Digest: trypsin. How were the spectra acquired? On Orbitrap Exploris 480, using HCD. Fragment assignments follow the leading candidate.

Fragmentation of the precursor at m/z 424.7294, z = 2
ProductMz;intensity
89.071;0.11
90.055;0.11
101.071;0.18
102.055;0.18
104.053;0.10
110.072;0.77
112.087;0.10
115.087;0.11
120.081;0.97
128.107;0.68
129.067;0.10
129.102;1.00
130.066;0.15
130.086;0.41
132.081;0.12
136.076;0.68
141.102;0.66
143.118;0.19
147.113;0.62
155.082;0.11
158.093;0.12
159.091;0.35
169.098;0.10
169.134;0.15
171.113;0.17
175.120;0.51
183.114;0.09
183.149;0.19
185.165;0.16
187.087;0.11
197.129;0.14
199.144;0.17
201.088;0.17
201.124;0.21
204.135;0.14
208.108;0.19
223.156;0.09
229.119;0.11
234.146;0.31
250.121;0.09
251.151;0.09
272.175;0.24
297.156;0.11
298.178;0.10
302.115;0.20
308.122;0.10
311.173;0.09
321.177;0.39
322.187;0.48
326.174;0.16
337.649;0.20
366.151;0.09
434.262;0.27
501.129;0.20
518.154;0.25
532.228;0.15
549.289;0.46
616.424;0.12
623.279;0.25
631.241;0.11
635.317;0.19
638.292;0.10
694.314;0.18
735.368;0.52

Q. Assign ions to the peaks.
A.
- y1, 147.113
- y2, 234.146
- y3, 321.177
- y4, 434.262
- y5, 549.289
- y6, 735.368
- y1-H2O, 129.102
- y1-NH3, 130.086
- a2, 272.175
- immonium W, 159.091

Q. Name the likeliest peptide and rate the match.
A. IWDISSK
ID confidence: very high
Other candidates: none

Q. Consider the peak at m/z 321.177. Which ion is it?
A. The ion at m/z 321.177 is y3, corresponding to the last 3 residues (SSK), charge 1+.